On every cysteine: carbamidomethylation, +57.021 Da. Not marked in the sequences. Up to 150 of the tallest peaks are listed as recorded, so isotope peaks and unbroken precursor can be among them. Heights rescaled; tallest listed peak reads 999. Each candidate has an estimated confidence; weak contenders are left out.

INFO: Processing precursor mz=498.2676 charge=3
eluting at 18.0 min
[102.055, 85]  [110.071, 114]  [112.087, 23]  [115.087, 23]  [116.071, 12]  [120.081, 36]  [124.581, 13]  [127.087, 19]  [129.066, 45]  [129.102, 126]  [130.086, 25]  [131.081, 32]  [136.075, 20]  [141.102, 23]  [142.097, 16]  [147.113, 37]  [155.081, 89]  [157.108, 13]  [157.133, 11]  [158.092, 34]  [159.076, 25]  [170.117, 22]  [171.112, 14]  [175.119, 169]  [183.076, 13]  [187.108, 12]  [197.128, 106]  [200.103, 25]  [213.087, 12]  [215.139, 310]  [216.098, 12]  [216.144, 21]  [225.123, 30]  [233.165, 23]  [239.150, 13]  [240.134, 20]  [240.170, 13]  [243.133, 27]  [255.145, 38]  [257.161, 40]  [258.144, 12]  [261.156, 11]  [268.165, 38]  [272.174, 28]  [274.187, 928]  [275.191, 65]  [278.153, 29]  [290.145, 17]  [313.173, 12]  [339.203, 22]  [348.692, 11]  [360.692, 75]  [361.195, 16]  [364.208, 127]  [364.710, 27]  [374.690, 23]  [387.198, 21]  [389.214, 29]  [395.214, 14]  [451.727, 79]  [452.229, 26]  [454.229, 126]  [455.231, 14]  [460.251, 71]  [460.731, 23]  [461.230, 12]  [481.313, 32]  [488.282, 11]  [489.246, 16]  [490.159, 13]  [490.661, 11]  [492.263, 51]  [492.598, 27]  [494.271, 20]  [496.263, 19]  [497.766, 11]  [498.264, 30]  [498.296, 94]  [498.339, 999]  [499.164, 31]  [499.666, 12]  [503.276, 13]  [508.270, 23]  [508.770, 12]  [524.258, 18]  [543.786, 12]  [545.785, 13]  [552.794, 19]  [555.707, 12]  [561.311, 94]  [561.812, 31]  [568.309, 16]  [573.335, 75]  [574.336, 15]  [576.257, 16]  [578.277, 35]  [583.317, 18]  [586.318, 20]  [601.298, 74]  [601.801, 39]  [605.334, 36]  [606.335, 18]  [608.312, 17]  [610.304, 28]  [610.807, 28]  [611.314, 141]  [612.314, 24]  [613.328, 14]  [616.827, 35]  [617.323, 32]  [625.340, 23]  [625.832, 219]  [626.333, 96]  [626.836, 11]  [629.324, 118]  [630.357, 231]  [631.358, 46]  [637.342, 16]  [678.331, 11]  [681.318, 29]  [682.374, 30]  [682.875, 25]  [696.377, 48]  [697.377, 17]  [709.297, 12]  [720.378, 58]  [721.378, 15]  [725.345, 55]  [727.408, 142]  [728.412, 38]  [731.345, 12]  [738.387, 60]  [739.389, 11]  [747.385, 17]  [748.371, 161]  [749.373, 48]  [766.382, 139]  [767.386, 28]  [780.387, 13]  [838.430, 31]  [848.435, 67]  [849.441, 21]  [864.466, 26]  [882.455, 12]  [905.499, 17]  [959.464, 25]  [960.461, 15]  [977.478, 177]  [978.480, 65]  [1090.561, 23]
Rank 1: EIETRHPGLADVR (prob. 99%)
Mods: none; Elemental formula: C63H105N21O21; Monoisotopic mass: 1491.7794 Da; Share of listed intensity explained: 60%; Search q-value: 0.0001; Protein match: Molybdopterin synthase sulfur carrier subunit (MOCS2, O96033); Location: 40-52; Organism: Homo sapiens; Observed mass: 1491.781 Da; Order taken from the database: T4-R5
Identified fragments: 175.119 [y1]; 274.187 [y2]; 389.214 [y3]; 460.251 [y4]; 573.335 [y5]; 630.357 [y6]; 727.408 [y7]; 364.208 [y7++]; 864.466 [y8]; 561.311 [y10++]; 625.832 [y11++]; 682.374 [y12++]; 243.133 [b2]; 629.324 [b5]; 766.382 [b6]; 460.731 [b8++]; 552.794 [b10++]; 610.304 [b11++]; 157.108 [y1-H2O]; 158.092 [y1-NH3]; 257.161 [y2-NH3]; 613.328 [y6-NH3]; 616.827 [y11-H2O++]; 225.123 [b2-H2O]; 611.314 [b5-H2O]; 748.371 [b6-H2O]; 374.690 [b6-H2O++]; 451.727 [b8-H2O++]; 508.270 [b9-H2O++]; 543.786 [b10-H2O++]; 601.298 [b11-H2O++]; 102.055 [a1]; 215.139 [a2]; 738.387 [a6]; 492.263 [prec-H2O+++]; 498.264 [prec+++]; 127.087 [internal-PG-CO]; 155.081 [internal-PG]; 171.112 [internal-GL]; 268.165 [internal-PGL]; 339.203 [internal-PGLA]; 387.198 [internal-ETR]; 395.214 [internal-TRH]; 454.229 [internal-PGLAD]; 524.258 [internal-ETRH]; 110.071 [imm. H]; 112.087 [imm. R-NH3]; 216.144 [a2 M+1]; 275.191 [y2 M+1]; 364.710 [y7++ M+1]; 452.229 [b8-H2O++ M+1]; 455.231 [internal-PGLAD M+1]; 461.230 [b8++ M+1]; 492.598 [prec-H2O+++ M+1]; 508.770 [b9-H2O++ M+1]; 561.812 [y10++ M+1]; 574.336 [y5 M+1]; 601.801 [b11-H2O++ M+1]; 610.807 [b11++ M+1]; 612.314 [b5-H2O M+1]; 617.323 [y11-H2O++ M+1]; 626.333 [y11++ M+1]; 626.836 [y11++ M+2]; 631.358 [y6 M+1]; 682.875 [y12++ M+1]; 728.412 [y7 M+1]; 739.389 [a6 M+1]; 749.373 [b6-H2O M+1]; 767.386 [b6 M+1]

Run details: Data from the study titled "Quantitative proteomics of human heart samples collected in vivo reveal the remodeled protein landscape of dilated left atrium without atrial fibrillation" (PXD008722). The origin of the sample is Homo sapiens. Conditions of this sample: material: right atrium biopsy; clinical group: mitral valve regurgitation; fraction: 10. Protease: trypsin. These are HCD spectra acquired on Q Exactive.